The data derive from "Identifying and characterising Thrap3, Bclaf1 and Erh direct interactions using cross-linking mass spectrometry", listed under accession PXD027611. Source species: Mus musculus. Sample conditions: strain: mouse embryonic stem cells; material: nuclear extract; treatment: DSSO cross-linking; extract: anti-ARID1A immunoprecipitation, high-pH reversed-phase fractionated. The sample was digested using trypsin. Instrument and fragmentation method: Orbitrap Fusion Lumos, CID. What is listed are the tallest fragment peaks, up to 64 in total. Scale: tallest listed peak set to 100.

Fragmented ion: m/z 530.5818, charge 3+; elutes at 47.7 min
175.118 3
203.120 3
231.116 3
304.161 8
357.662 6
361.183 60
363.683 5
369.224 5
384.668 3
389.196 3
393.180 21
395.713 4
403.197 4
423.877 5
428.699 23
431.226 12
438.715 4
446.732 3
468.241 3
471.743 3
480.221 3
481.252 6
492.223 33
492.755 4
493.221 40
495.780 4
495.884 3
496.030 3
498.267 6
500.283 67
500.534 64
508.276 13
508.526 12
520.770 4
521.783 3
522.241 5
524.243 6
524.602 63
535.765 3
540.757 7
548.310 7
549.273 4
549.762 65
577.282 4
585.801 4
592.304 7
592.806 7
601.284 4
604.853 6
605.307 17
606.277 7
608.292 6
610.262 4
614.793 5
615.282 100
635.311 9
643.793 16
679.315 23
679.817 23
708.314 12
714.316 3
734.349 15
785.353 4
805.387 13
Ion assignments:
ion	m/z
b12^2+	615.28
b11^2+	549.76
y3	361.18
b10^2+	493.22
y4	492.22
b9^2+	428.70
b8^2+	393.18
y5	605.31
b13^2+	643.79
y6	734.35
y7	805.39
b14^2+	708.31
y2	304.16
b12-H2O^2+	606.28
b11-H2O^2+	540.76
b7^2+	357.66
y7^2+	403.20
y8^2+	438.72
b8	785.35
b8-NH3^2+	384.67
b7	714.32
y1	175.12
Proposed peptides:
- ARDDGQAAAELMGER (confidence 99%)
Theoretical neutral mass: 1588.7264 Da | Precursor error: -1.8 ppm | Share of listed intensity explained: 52% | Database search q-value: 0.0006 | Source protein: E3 ubiquitin-protein ligase RNF169 (Rnf169, E9Q7F2) | Protein's organism: Mus musculus | Neutral mass: 1588.724 Da | Residues the ladder does not order: A1-A7